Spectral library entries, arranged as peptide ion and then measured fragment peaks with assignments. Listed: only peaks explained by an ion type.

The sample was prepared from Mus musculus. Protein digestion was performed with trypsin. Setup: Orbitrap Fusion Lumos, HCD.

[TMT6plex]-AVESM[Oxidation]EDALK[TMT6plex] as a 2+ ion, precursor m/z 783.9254
230.170 18 whole tag
273.212 5 a1
301.207 12 b1
372.281 6 a2
376.276 13 y1
400.276 9 b2
489.360 5 y2
501.324 3 a3
529.318 11 b3
560.397 17 y3
588.355 4 a4
616.350 4 b4
675.423 5 y4
751.927 100 precursor-64^2
804.467 4 y5
828.429 3 b6-64
887.503 4 y6-64
943.456 18 b7-64
974.534 8 y7-64
1007.454 3 b7
1014.494 8 b8-64
1103.577 8 y8-64
1127.577 6 b9-64
1202.645 6 y9-64
Assignment confidence: firm

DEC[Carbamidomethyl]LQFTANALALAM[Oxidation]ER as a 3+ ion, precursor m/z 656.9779
120.081 11 immonium F
133.043 21 immonium C(cam)
175.119 16 y1
217.082 19 a2
245.077 15 b2
287.135 9 y2-17
304.162 7 y2
387.199 6 y3-64
402.181 11 internal-C[Carbamidomethyl]LQ
405.108 35 b3
451.197 9 y3
458.236 33 y4-64
518.192 9 b4
522.234 33 y4
571.320 49 y5-64
635.318 37 y5
642.357 100 y6-64
646.250 8 b5
706.355 56 y6
755.441 41 y7-64
793.319 8 b6
819.439 17 y7
826.478 15 y8-64
940.520 18 y9-64
1011.557 10 y10-64
1112.605 7 y11-64
1150.481 8 b10
Assignment confidence: firm